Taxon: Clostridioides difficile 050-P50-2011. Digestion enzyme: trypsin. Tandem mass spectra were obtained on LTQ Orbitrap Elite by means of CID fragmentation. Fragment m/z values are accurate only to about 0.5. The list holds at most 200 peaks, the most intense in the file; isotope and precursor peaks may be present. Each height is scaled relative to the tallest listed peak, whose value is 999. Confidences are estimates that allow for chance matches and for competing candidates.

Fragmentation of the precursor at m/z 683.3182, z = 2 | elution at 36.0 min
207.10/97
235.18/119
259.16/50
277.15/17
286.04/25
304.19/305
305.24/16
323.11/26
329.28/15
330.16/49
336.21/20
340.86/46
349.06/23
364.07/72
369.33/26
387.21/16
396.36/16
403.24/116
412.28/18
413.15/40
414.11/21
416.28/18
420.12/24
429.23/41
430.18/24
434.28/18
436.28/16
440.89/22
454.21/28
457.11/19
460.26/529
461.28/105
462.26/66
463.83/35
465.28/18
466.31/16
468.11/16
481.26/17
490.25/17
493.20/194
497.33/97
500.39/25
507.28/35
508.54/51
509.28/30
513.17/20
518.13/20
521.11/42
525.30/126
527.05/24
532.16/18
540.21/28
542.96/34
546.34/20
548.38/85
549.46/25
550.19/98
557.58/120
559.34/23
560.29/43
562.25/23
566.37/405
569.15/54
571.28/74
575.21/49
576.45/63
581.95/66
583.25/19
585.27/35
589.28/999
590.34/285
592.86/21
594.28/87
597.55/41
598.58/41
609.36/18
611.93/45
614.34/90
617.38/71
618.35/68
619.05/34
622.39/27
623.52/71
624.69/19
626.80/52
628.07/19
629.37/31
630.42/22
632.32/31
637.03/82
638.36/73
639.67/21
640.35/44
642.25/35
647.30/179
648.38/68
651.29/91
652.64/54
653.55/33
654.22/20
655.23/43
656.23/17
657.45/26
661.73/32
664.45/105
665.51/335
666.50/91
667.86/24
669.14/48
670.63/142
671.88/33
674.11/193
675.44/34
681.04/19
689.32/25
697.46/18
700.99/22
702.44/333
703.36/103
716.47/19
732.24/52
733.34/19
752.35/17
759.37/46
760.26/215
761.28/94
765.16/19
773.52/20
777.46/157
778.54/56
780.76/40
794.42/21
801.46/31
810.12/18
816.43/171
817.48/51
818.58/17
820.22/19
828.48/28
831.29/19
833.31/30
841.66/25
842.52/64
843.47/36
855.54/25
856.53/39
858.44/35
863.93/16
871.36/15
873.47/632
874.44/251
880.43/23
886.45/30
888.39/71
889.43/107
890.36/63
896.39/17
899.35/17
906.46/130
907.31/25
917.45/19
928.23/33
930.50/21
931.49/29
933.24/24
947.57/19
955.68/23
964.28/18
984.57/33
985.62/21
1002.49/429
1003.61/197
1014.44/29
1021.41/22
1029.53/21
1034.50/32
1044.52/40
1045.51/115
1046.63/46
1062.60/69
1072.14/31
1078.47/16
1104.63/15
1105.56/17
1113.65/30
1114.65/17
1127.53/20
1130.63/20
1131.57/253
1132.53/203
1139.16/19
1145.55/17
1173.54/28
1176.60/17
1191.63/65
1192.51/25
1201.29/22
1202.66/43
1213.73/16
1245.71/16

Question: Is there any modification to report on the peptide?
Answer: No, nothing to report.

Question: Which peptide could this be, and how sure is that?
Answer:
- YAEEGNIEGVER (99%)

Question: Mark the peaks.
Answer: a2 207.10 | b2 235.18 | y2 304.19 | a3 336.21 | y3 403.24 | y4 460.26 | y4+i 461.28 | b4 493.20 | b5 550.19 | y10^2 566.37 | y5-H2O 571.28 | y5 589.28 | y5+i 590.34 | b6-NH3 647.30 | b6-NH3+i 648.38 | y6 702.44 | y6+i 703.36 | b7-H2O 759.37 | b7-NH3 760.26 | b7-NH3+i 761.28 | b7 777.46 | b7+i 778.54 | y7 816.43 | y7+i 817.48 | y8 873.47 | y8+i 874.44 | b8-H2O 888.39 | b8-NH3 889.43 | b8-NH3+i 890.36 | b8 906.46 | b8+i 907.31 | y9 1002.49 | y9+i 1003.61 | b10-H2O 1044.52 | b10-NH3 1045.51 | b10-NH3+i 1046.63 | b10 1062.60 | y10 1131.57 | y10+i 1132.53 | b11-H2O 1173.54 | b11 1191.63 | b11+i 1192.51 | y11 1202.66

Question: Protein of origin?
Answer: PTS system, mannose/fructose/sorbose IIC component (CD630_10770, Q18AS7), residues 128 to 139.

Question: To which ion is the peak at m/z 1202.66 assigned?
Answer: m/z 1202.66 corresponds to y11, i.e. the last 11 residues (AEEGNIEGVER), charge 1+.